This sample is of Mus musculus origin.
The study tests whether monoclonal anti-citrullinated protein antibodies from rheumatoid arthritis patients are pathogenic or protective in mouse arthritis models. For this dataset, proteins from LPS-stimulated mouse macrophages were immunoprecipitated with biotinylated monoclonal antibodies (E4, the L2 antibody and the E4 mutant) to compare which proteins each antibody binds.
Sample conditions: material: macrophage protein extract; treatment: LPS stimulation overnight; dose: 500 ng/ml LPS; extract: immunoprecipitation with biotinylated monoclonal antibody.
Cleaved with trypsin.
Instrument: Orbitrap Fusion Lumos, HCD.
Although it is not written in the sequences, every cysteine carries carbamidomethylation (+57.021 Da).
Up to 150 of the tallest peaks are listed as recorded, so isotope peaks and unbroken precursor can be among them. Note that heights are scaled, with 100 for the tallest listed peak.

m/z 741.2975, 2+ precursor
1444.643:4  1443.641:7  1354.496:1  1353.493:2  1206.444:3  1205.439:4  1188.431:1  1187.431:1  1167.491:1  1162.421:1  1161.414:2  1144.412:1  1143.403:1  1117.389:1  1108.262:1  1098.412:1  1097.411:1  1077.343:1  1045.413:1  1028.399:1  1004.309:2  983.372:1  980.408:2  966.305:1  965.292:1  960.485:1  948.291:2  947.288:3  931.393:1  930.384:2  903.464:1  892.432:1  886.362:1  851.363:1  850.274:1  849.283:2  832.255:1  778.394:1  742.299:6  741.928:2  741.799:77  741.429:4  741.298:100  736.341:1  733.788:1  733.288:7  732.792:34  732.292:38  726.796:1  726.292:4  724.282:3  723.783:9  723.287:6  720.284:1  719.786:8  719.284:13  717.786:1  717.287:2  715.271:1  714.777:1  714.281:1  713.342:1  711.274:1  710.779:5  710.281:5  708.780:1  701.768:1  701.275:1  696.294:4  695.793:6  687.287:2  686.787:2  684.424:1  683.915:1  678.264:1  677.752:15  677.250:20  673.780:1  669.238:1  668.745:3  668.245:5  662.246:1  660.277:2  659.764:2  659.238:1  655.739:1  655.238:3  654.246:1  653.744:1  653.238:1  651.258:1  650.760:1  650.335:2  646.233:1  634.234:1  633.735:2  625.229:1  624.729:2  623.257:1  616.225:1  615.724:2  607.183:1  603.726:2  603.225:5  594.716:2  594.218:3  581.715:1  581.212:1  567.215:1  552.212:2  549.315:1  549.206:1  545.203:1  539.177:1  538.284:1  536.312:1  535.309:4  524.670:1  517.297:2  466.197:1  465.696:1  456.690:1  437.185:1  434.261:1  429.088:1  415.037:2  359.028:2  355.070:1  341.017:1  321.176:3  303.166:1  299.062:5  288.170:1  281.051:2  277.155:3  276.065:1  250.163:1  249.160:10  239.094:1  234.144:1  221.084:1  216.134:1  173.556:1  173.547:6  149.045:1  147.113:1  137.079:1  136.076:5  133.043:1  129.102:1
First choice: unidentified